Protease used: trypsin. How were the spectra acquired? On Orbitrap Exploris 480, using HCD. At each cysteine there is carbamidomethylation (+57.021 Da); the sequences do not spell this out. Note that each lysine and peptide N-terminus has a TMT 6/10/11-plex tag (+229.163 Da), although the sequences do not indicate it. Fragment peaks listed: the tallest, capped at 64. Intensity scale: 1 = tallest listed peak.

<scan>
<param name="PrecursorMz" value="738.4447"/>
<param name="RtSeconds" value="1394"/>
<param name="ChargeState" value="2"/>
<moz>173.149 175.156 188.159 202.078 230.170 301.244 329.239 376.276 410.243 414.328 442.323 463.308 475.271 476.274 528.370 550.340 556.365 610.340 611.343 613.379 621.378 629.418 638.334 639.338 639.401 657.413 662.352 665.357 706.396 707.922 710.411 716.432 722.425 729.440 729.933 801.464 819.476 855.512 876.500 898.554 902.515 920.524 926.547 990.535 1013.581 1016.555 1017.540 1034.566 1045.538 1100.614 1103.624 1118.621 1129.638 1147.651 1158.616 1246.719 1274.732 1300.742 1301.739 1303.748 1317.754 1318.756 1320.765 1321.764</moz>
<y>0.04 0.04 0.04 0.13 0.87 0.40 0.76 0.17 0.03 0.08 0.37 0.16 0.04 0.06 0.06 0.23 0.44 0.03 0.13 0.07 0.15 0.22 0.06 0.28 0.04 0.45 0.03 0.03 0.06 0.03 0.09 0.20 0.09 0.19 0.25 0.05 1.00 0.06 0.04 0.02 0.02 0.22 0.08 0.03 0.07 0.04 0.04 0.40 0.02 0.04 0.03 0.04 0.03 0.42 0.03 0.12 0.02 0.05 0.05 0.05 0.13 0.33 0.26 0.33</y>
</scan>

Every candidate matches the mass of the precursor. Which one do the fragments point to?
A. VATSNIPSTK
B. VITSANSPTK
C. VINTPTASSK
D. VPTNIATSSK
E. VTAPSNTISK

C, peptide VINTPTASSK. Matched b and y ions per candidate: 4 for A, 7 for B, 18 for C, 10 for D and 6 for E.

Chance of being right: 0.99
Annotation: whole tag 230.170 | a1 301.244 | b1 329.239 | y1 376.276 | y6^2 410.243 | a2 414.328 | b2 442.323 | y2 463.308 | a3 528.370 | y3 550.340 | b3 556.365 | y4 621.378 | a4 629.418 | b4-18 639.401 | b4 657.413 | y5 722.425 | precursor-18^2 729.440 | precursor-17^2 729.933 | y6-18 801.464 | y6 819.476 | b6 855.512 | a7 898.554 | y7-18 902.515 | y7 920.524 | b7 926.547 | b8 1013.581 | y8-18 1016.555 | y8-17 1017.540 | y8 1034.566 | b9 1100.614 | y9-18 1129.638 | y9 1147.651